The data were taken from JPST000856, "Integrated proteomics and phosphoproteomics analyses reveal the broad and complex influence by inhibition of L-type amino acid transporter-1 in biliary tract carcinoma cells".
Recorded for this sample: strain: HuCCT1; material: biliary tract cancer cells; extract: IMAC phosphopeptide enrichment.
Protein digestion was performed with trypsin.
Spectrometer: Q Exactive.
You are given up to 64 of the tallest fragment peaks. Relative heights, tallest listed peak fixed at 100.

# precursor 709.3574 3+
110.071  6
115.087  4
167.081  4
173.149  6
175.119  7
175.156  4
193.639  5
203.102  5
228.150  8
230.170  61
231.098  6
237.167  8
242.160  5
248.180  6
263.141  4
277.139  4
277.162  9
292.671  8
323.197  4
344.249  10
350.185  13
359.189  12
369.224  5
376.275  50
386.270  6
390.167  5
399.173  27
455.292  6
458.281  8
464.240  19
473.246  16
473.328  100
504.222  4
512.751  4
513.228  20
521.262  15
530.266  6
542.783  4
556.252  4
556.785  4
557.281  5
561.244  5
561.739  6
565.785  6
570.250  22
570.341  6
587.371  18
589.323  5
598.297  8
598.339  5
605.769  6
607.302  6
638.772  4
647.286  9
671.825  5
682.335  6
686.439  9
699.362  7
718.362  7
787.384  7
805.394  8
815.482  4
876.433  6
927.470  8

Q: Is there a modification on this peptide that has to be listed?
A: Yes, specifically a TMT 6/10/11-plex tag on the N-terminus, phosphorylation on S2 and a TMT 6/10/11-plex tag on K14.

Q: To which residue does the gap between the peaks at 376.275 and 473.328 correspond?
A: Spacing 97.053 -> proline (P), residue mass 97.053.

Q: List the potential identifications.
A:
#1 [+229.1629]-RS[+79.9663]EDLDNATEVNPK[+229.1629] (confident, 99%)

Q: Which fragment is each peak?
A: 473.328 [y2]; 230.170 [intact tag]; 376.275 [y1]; 399.173 [b4++]; 570.250 [b7++]; 513.228 [b6++]; 464.240 [b6-H3PO4++]; 587.371 [y3]; 521.262 [b7-H3PO4++]; 350.185 [b4-H3PO4++]; 686.439 [y4]; 647.286 [b9-H2O++]; 228.150 [b2-H3PO4++]; 927.470 [b6-H3PO4]; 292.671 [b3-H3PO4++]; 237.167 [y2++]; 699.362 [b4-H3PO4]; 570.341 [y3-NH3]; 605.769 [b8++]; 607.302 [b9-H3PO4++]; 455.292 [b2-H3PO4]; 386.270 [b1]; 561.739 [b7-NH3++]; 231.098 [int(TE)]; 561.244 [b7-H2O++]; 671.825 [b10-H3PO4++]; 193.639 [b1++]; 203.102 [int(TE-CO)]; 390.167 [b4-H2O++]; 557.281 [b8-H3PO4++ isotope]; 815.482 [y5]; 556.785 [b8-H3PO4++]; 277.139 [b2++]; 504.222 [b6-H2O++]

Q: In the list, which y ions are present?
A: y1, y2, y3, y4 and y5.

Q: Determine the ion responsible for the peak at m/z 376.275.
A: The ion y1 gives the peak at m/z 376.275; it corresponds to the last residue (K), charge 1+.